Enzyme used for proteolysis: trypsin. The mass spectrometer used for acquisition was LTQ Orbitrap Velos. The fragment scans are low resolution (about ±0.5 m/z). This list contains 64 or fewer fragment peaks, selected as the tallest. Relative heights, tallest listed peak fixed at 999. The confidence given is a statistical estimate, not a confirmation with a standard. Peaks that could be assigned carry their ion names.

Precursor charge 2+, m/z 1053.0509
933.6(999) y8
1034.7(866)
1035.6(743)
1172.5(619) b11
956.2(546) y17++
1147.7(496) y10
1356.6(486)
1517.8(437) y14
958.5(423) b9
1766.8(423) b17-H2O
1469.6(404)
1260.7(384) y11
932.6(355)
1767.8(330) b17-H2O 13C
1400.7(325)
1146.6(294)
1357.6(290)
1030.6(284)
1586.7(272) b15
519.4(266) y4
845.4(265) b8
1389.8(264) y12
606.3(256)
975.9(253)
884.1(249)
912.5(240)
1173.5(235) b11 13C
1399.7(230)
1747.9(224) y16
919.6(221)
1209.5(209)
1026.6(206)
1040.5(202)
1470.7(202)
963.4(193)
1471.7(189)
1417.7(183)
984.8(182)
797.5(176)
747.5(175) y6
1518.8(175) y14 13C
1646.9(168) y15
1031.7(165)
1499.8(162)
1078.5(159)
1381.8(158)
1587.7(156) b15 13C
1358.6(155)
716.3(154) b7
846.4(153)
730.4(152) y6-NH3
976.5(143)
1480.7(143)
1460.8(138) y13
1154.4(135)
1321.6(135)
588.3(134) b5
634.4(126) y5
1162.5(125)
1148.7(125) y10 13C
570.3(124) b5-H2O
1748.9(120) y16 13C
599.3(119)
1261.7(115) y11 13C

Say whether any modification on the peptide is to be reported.
Yes. To report: a heavy SILAC label on R18 and a heavy SILAC label on K19.

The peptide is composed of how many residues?
19 residues in total.

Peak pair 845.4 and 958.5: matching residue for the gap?
The gap amounts to 113.1; the matching residue is leucine or isoleucine (L/I) at residue mass 113.1.

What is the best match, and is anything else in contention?
GHYTEGAELVDSVLDVVR[Label:13C(6)15N(4)]K[Label:13C(6)15N(2)]
Reliability: 0.99